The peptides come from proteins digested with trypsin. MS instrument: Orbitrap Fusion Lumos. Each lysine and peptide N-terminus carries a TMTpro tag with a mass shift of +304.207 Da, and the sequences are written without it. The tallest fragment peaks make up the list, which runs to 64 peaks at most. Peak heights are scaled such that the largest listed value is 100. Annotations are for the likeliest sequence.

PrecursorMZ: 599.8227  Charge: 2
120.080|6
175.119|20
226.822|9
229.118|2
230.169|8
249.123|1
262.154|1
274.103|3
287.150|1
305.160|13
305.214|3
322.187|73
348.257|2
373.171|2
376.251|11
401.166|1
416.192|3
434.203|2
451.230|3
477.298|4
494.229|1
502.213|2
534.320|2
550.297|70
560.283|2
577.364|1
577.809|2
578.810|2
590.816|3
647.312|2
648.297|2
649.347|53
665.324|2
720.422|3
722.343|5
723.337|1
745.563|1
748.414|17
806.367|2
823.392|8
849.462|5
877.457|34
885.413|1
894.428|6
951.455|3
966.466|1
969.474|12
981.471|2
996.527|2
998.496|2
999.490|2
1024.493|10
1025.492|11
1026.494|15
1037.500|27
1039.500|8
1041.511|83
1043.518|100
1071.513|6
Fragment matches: 175.119 = y1; 322.187 = y2; 451.230 = y3; 550.297 = y4; 665.324 = y5; 722.343 = y6; 823.392 = y7; 376.251 = b1; 477.298 = b2; 534.320 = b3; 649.347 = b4; 748.414 = b5; 877.457 = b6; 305.160 = y2-NH3; 434.203 = y3-NH3; 647.312 = y5-H2O; 648.297 = y5-NH3; 806.367 = y7-NH3; 348.257 = a1; 720.422 = a5; 849.462 = a6; 590.816 = precursor-H2O++; 229.118 = internal VE; 274.103 = internal TGD; 373.171 = internal TGDV; 401.166 = internal GDVE; 120.080 = imm F; 305.214 = whole tag
Ranked matches:
* ATGDVEFR - 99%
Calculated monoisotopic mass: 1197.6314 Da; Matched intensity: 52%; Backbone bonds with an ion: 7 of 7; Precursor neutral mass: 1197.631 Da; Order not fixed by the main ion series: none